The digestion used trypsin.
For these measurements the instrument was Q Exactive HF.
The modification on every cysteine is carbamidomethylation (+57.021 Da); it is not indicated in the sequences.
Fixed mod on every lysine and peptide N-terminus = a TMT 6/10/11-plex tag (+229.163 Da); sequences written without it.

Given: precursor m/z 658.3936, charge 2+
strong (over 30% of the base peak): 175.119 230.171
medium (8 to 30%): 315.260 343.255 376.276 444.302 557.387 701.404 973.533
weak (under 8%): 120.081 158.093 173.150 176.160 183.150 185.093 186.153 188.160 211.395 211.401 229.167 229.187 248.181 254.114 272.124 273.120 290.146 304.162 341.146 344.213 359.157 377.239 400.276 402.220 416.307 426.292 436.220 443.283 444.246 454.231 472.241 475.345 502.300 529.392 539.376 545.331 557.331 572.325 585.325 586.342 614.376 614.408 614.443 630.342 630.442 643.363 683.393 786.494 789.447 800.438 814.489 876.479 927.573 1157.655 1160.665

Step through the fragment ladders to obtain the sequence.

Given a precursor m/z of 658.3936 and a charge of 2+, the neutral mass equals 1314.773 Da.

The y series is read from the C-terminus and starts from water plus a proton (19.018):
y1 175.119: +156.101 = R
y2 290.146: +115.027 = D
y4 502.300: +212.154 = possibly L/I + V (order not shown)
y ion 789.447: +287.147 = possibly M + R (order not shown)
y ion 876.479: +87.032 = S
y ion 973.533: +97.054 = P
Going from the last y ion to the whole peptide (MH+): 342.25 = L/I with the terminal +229.16

b ions, from the N-terminus, starting at a proton (1.007):
b1 343.255: +342.248 = L/I with the terminal +229.16
b ion 614.376: +271.121 = possibly D + R (order not shown)
b ion 701.404: +87.028 = S
b ion 814.489: +113.085 = L/I
b ion 927.573: +113.084 = L/I
Gap between the last b ion and the whole peptide (MH+, less water): 370.20 = residues not identified by this step

b 614.376 plus y 789.447 differs from the neutral mass plus two protons by 87.04 = S
b 927.573 plus y 290.146 differs from the neutral mass plus two protons by 99.07 = V

Assigned peptide LPSSSLLVDR, theoretical mass 1314.771 Da. The steps do not tell L from I, so the letters chosen there are not shown by the ladders.

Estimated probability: 99%
Ion assignments:
mz,ion
158.09,y(1)-NH3
175.12,y(1)
230.17,cleaved tag
254.11,internal-PSS-H2O
272.12,internal-PSS
273.12,y(2)-NH3
290.15,y(2)
315.26,a(1)
343.26,b(1)
359.16,internal-PSSS
472.24,internal-PSSSL
502.30,y(4)
585.33,internal-PSSSLL
614.38,b(4)
683.39,b(5)-H2O
701.40,b(5)
786.49,a(6)
789.45,y(7)
814.49,b(6)
876.48,y(8)
927.57,b(7)
973.53,y(9)